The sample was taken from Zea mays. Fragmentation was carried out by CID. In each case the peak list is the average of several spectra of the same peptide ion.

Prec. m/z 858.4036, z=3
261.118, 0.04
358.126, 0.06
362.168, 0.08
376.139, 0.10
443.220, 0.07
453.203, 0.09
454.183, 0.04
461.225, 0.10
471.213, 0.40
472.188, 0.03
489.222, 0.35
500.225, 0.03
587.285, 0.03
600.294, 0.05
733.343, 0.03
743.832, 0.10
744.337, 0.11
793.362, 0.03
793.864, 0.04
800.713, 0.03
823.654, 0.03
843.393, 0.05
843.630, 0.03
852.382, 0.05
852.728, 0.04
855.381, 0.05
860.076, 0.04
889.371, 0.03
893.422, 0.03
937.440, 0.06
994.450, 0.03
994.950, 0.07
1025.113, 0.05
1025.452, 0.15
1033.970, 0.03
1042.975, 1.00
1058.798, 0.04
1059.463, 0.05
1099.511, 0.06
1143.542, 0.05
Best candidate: SSNSLPDSTVVPTEEDQSLSTHSR (90%)
Mods: none
Elemental formula: C104H169N31O45
Cleavages seen: 8 of 23
Residues whose order the peaks leave open: S1-S4, D7-S8, P12-L19, S20-R24
Peak labels: a3+ = 261.118, b4-H2O+ = 358.126, b4+ = 376.139, a5+ = 461.225, b5-H2O+ = 471.213, b5+ = 489.222, internal PDSTV = 500.225, y5+ = 587.285, y13++ = 743.832, y13++ isotope = 744.337, y14++ = 793.362, y14++ isotope = 793.864, precursor-H2O+++ = 852.382, precursor-H2O+++ isotope = 852.728, b9+ = 889.371, y16++ = 893.422, y18++ = 994.450, y18++ isotope = 994.950, y19-H2O++ = 1033.970, y19++ = 1042.975, y20++ = 1099.511